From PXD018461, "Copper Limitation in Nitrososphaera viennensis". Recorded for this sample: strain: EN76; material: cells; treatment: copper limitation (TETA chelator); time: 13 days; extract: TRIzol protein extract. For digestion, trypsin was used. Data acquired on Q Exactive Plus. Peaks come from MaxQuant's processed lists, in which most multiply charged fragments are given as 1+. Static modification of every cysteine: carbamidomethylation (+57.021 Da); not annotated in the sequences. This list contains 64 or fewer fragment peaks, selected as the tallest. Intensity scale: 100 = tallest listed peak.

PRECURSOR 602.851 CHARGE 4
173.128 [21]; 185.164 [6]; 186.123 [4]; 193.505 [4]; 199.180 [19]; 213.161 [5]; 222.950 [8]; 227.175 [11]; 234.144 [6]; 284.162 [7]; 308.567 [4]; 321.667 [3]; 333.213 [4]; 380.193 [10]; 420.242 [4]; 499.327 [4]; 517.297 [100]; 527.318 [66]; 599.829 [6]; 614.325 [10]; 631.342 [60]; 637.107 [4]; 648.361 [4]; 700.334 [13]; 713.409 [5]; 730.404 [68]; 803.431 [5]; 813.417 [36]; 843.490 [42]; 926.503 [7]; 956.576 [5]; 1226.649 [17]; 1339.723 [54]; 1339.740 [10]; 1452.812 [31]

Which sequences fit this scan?
LDKGLPKEDMVLILLVNPSVSK (confidence 99%)

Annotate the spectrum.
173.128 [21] none; 185.164 [6] int VL-CO; 186.123 [4] int KG; 193.505 [4] none; 199.180 [19] int LI-CO; 213.161 [5] int VL; 222.950 [8] none; 227.175 [11] int LI; 234.144 [6] y2; 284.162 [7] int PSV; 308.567 [4] none; 321.667 [3] none; 333.213 [4] y3; 380.193 [10] none; 420.242 [4] y4; 499.327 [4] none; 517.297 [100] y5; 527.318 [66] b5; 599.829 [6] none; 614.325 [10] none; 631.342 [60] y6; 637.107 [4] none; 648.361 [4] none; 700.334 [13] int PKEDMV; 713.409 [5] none; 730.404 [68] y7; 803.431 [5] none; 813.417 [36] none; 843.490 [42] y8; 926.503 [7] none; 956.576 [5] y9; 1226.649 [17] b11; 1339.723 [54] b12; 1339.740 [10] none; 1452.812 [31] b13